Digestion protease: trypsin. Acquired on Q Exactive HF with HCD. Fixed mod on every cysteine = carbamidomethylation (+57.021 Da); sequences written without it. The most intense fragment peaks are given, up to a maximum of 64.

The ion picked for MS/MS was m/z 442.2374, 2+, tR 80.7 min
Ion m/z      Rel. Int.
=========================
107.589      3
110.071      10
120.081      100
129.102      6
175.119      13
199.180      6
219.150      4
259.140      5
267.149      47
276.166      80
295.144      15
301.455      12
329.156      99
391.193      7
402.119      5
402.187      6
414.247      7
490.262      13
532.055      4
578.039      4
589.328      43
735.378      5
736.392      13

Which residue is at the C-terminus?
Arginine (R)

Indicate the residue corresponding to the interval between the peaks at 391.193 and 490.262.
Subtraction gives 99.069, which matches the residue mass of valine (V) (99.068).

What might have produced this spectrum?
FFVVDTR (confident)

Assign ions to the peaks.
F immonium 120.081; y1 175.119; y2-NH3 259.140; a2 267.149; y2 276.166; b2 295.144; y3 391.193; y4 490.262; y5 589.328; y6 736.392

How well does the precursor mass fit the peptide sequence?
By calculation the m/z is 442.2373, which means an error of +0.3 ppm.

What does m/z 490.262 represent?
The ion y4 accounts for m/z 490.262: the last 4 residues (VDTR), charge 1+.